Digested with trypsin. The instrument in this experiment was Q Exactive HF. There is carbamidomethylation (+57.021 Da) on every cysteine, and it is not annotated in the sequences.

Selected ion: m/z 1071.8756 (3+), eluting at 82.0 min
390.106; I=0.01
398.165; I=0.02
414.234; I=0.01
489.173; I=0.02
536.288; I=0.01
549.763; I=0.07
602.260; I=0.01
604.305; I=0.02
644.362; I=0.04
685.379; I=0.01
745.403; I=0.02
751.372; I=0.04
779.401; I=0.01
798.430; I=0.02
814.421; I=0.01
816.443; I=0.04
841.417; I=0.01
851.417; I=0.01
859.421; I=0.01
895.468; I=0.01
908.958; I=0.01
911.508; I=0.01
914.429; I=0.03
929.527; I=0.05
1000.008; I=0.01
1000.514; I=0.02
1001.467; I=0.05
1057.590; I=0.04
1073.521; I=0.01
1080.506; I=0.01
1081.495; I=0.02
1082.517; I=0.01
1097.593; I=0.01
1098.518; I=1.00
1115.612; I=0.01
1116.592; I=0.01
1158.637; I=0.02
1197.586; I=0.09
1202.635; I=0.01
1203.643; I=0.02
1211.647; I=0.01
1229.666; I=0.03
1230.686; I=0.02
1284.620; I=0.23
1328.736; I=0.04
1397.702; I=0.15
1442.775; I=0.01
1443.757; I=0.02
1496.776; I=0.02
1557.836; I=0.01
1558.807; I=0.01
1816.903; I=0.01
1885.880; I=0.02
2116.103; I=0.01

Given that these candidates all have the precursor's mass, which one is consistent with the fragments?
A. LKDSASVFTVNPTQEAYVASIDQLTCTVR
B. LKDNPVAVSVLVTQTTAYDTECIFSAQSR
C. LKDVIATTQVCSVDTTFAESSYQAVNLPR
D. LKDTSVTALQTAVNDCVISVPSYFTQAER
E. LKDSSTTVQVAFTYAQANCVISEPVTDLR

The answer is D. Matched b and y ions per candidate: 0 for A, 0 for B, 1 for C, 25 for D and 0 for E.

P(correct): 0.99
Fragment annotation:
mz,ion
390.11,internal-NDC
414.23,internal-TALQ
489.17,internal-VNDC
549.76,y(9)^2+
604.31,y(5)
644.36,b(6)
745.40,b(7)
751.37,y(6)
779.40,b(15)^2+
798.43,b(8)-18
816.44,b(8)
859.42,b(16)^2+
908.96,b(17)^2+
911.51,b(9)-18
914.43,y(7)
929.53,b(9)
1000.01,b(19)-18^2+
1000.51,b(19)-17^2+
1001.47,y(8)
1057.59,b(10)
1080.51,y(9)-18
1081.50,y(9)-17
1098.52,y(9)
1158.64,b(11)
1197.59,y(10)
1211.65,b(12)-18
1229.67,b(12)
1284.62,y(11)
1328.74,b(13)
1397.70,y(12)
1442.78,b(14)
1496.78,y(13)
1816.90,b(17)
1885.88,y(16)
2116.10,b(20)